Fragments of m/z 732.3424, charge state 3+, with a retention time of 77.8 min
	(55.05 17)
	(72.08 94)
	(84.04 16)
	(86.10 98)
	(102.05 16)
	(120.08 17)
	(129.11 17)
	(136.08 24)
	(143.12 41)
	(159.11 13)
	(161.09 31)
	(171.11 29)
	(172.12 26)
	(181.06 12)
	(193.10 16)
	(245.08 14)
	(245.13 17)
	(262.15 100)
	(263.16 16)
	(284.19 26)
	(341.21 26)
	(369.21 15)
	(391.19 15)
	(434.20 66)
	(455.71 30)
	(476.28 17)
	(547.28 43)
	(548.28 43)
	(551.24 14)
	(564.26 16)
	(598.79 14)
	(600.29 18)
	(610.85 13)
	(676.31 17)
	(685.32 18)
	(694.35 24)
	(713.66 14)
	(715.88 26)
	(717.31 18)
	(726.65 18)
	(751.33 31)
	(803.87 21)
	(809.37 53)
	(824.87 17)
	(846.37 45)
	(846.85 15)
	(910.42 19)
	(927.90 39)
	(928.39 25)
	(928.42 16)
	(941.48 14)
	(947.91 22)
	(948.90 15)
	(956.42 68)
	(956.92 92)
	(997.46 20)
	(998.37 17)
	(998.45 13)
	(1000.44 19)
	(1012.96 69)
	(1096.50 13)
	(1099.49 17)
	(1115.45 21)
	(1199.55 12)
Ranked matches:
1. GILGYTEEDVVSTDFIGDSR and a sodium ion in place of a proton (+21.982 Da), position not fixed by the fragments, good, 90%
Source protein: glyceraldehyde-3-phosphate dehydrogenase (phosphorylating) (g3pdh, A0A1S6PVK8); Protein positions: 102-121; Neutral mass: 2194.005 Da
What each peak is: 72.08 is immonium V, 84.04 is immonium E-H2O, 86.10 is immonium L/I, 129.11 is immonium R, 136.08 is immonium Y, 143.12 is a2, 171.11 is b2, 262.15 is y2, 284.19 is b3, 434.20 is y4, 455.71 is y8^2, 547.28 is y5, 694.35 is y6, 726.65 is parent-NH3^3, 809.37 is y7, 846.37 is y15^2, 910.42 is y8, 927.90 is y16^2, 956.42 is y17^2, 956.92 is y17^2 M+1, 997.46 is y9, 1012.96 is y18^2, 1099.49 is b10

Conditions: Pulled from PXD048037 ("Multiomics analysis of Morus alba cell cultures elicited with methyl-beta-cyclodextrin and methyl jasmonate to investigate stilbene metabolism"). In terms of species, the sample is from Morus alba. Conditions of this sample: material: suspension culture cells; extract: total protein, phenol extraction, tryptic digest; treatment: control (unelicited); time: 72 h. Proteolysis was carried out with trypsin. Instrument: 6550 iFunnel Q-TOF LC/MS (fragmentation by CID).